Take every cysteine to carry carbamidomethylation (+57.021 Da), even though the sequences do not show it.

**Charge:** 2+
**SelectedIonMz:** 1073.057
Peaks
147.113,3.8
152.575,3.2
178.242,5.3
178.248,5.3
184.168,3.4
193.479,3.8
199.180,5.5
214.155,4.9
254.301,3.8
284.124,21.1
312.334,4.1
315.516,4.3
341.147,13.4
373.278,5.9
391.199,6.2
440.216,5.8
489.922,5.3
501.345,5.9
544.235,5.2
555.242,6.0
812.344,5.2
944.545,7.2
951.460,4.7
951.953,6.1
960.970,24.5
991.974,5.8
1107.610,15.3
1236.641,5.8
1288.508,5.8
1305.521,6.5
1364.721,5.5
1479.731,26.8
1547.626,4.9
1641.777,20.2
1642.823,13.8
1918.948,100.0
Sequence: ILPGEGVDQEYDNTIQLIK, probability 99%
Chemical formula: C95H153N23O33; Calculated mass: 2144.1001 Da; Explained intensity: 63%; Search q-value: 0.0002; Organism: Trichoplusia ni
Peak annotations: y1 at 147.113 | a2 at 199.180 | int(PGE) at 284.124 | int(PGEG) at 341.147 | y3 at 373.278 | int(PGEGV) at 440.216 | y4 at 501.345 | int(PGEGVD) at 555.242 | y8 at 944.545 | y17-NH3++ at 951.460 | y17-NH3++ M+1 at 951.953 | y9 at 1107.610 | y10 at 1236.641 | y11 at 1364.721 | y12 at 1479.731 | y17 at 1918.948

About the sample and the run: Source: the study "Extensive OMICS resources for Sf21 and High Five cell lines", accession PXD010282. Organisms in this study: Spodoptera frugiperda and Trichoplusia ni. The sample: strain: High Five; material: cells; extract: tryptic peptides, high pH reversed-phase prefractionated; method: MaxQuant Andromeda peak list, HCD FTMS. enzyme=trypsin. Fragments with a clear isotope pattern were recalculated as singly charged ions.